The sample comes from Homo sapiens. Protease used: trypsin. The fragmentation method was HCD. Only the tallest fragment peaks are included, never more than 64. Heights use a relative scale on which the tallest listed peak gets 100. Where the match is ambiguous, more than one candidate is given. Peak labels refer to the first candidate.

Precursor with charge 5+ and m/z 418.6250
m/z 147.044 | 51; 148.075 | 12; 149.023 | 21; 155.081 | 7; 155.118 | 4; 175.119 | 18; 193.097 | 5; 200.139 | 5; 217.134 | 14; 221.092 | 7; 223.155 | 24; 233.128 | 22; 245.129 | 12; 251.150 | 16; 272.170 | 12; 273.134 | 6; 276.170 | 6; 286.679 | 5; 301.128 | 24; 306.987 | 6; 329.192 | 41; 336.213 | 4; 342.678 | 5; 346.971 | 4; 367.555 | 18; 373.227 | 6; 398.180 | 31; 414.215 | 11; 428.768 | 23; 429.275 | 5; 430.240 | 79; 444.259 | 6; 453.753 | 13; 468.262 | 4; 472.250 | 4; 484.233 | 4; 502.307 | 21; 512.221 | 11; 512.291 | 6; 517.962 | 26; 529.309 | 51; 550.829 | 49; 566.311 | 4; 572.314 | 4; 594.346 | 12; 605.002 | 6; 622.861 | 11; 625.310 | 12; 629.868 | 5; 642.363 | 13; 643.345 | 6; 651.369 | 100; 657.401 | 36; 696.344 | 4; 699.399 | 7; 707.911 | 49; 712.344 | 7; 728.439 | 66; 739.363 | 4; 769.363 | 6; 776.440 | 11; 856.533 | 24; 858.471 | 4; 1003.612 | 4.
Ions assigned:
  175.119 y1 +R
  272.170 y2 +P
  329.192 y3 +G
  430.240 y4 +T
  529.309 y5 +V
  657.401 y6 +K
  728.439 y7 +A
  856.533 y8 +K
  428.768 y8++
  1003.612 y9 +F
  502.307 y9++
  550.829 y10++ +P
  367.555 y10+++
  594.346 y11++ +S
  622.861 y12++ +G
  651.369 y13++ +G
  707.911 y14++ +I
  776.440 y15++ +H
  517.962 y15+++
  572.314 y16+++ +Y
  221.092 b2 +YG
  642.363 y13-H2O++
  699.399 y14-NH3++
  193.097 a2
  155.081 GP internal
  200.139 KA internal
  217.134 PF-CO internal
  223.155 HI-CO internal
  245.129 PF internal
  251.150 HI internal
  273.134 YH-CO internal
  276.170 FK internal
  301.128 YH internal
  398.180 PYH internal
  414.215 YHI internal
  444.259 PFKA internal
  625.310 PYHIGG internal
What it could be:
  YGGPYHIGGSPFKAKVTGPR (prob. 0.99)
Elemental formula: C97H145N27O25
Error: -0.9 ppm
Share of listed intensity explained: 79%
Measured neutral mass: 2088.089 Da
Residues the ladder does not order: Y1-G2, G3-P4